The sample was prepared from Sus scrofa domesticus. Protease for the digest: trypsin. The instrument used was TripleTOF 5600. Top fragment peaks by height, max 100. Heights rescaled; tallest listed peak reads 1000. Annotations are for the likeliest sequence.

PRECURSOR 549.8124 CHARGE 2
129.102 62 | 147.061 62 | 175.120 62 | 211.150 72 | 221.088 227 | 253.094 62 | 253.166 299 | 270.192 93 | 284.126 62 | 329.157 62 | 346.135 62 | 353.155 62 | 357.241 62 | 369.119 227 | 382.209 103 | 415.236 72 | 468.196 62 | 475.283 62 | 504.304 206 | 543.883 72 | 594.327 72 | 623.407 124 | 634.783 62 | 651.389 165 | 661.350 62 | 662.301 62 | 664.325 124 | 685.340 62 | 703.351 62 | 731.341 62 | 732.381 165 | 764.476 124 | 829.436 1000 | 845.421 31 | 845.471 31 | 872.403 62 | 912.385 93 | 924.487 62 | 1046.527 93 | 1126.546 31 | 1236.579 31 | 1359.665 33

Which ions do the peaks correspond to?
* 175.120 = y1
* 253.166 = b2-NH3
* 270.192 = b2
* 382.209 = int. PANV
* 651.389 = b6
* 661.350 = y5
* 732.381 = y6
* 764.476 = b7
* 829.436 = y7

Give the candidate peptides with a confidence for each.
* IRPANVIC[+57.0215]R	99%

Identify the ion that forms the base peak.
The ion y7 accounts for m/z 829.436: the last 7 residues (PANVICR), charge 1+.

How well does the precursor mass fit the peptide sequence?
The theoretical m/z is 549.8137, which gives an error of -2.3 ppm.

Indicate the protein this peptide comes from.
Disintegrin and metalloproteinase domain-containing protein 5-like (A0A5G2QTR7), residues 437 to 445; it is shared, with other genes numbering 6.

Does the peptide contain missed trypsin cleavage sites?
Zero.